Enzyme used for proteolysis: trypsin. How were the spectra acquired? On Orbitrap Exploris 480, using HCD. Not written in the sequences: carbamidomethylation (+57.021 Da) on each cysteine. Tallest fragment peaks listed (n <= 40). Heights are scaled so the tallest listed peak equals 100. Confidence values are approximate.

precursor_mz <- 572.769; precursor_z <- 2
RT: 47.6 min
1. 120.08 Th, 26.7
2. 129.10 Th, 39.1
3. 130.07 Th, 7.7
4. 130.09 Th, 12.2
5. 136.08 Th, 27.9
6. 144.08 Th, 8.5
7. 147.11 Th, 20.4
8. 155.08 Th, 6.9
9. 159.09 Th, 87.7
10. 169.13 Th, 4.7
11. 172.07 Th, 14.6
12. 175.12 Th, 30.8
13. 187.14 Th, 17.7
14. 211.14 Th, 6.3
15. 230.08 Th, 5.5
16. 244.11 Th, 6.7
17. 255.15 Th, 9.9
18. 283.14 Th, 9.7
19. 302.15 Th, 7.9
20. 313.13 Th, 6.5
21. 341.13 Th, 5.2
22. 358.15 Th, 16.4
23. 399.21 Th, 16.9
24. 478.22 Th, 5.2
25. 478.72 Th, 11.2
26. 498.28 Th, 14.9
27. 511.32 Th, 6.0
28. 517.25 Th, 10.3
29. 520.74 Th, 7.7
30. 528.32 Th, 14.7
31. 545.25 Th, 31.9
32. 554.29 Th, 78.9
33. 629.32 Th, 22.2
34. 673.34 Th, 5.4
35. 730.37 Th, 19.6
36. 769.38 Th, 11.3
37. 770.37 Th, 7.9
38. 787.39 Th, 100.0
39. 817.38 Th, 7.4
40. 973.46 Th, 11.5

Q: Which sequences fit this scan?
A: NGWGTMVSHR, probability 0.99

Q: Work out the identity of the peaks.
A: y1 (175.12), y3 (399.21), y4 (498.28), y5 (629.32), y6 (730.37), y7 (787.39), y8 (973.46), b2 (172.07), b3 (358.15), y7-H2O (769.38), y7-NH3 (770.37), y8-NH3^2 (478.72), b3-NH3 (341.13), a2 (144.08), int(GW) (244.11), Imm-W (159.09)

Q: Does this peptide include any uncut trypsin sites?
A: None present.